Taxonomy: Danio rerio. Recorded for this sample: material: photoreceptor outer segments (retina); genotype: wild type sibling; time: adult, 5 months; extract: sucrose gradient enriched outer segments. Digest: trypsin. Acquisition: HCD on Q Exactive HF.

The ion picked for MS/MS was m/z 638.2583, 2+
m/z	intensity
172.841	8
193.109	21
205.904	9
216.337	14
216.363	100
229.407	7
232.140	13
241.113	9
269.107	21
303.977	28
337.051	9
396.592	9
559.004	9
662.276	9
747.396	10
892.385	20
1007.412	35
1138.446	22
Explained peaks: {"y9": 1007.412, "y10": 1138.446, "b2": 269.107, "y8": 892.385, "y2": 232.140, "a2": 241.113, "y6": 662.276}
Proposed sequence: HMDMVEGDEGR - almost certain
Modified residues: none; Calculated mass: 1274.5020 Da; Precursor mass error: +0.1 ppm; Intensity explained: 37%; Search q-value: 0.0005; From protein: hexokinase (hk1, Q7ZUM3); Residues: 244-254; Precursor neutral mass: 1274.502 Da; Stretches of unproven order: M4-V5, E6-E9, G10-R11